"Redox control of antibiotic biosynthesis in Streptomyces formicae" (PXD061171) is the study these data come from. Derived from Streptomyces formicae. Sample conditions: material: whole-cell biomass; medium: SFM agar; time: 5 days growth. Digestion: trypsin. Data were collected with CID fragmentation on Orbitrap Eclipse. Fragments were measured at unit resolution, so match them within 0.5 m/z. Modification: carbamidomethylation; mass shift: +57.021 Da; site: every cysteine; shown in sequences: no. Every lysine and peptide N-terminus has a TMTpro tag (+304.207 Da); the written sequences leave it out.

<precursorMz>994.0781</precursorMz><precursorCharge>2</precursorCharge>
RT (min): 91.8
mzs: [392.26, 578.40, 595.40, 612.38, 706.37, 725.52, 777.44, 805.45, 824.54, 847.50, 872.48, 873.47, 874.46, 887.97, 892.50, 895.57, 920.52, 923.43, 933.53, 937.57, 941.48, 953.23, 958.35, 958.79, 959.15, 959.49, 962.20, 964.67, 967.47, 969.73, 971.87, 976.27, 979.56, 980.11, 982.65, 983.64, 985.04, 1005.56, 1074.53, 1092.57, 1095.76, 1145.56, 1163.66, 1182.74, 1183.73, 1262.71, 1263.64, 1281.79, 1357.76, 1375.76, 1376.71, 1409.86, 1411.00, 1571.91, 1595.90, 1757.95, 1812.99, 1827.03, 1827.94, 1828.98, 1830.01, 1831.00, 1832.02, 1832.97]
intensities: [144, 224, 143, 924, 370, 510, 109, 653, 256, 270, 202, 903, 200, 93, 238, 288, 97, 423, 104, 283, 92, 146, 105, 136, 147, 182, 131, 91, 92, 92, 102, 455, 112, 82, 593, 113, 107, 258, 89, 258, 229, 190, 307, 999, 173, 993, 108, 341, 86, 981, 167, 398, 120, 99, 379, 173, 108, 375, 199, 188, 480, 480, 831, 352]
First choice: SGEQVSLSAVLPVLQR
Estimated confidence: 0.99
Other candidates: -
Formula: C81[13C]7H152N22[15N]2O27; Precursor mass error: -0.9 ppm; Backbone bonds with an ion: 12 of 15; Protein's organism: Streptomyces formicae
Fragment annotation: b1 at 392.26 | b3 at 578.40 | y5-17 at 595.40 | y5 at 612.38 | b4 at 706.37 | y6 at 725.52 | a5 at 777.44 | b5 at 805.45 | y7 at 824.54 | b6 at 892.50 | y8 at 895.57 | y9-18 at 964.67 | y9 at 982.65 | y9 M+1 at 983.64 | parent-18^2 at 985.04 | b7 at 1005.56 | b8-18 at 1074.53 | b8 at 1092.57 | y10 at 1095.76 | b9-18 at 1145.56 | b9 at 1163.66 | y11 at 1182.74 | y11 M+1 at 1183.73 | b10 at 1262.71 | b10 M+1 at 1263.64 | y12 at 1281.79 | b11-18 at 1357.76 | b11 at 1375.76 | b11 M+1 at 1376.71 | y13 at 1409.86 | y13 M+1 at 1411.00 | b13 at 1571.91 | y15 at 1595.90 | b15 at 1812.99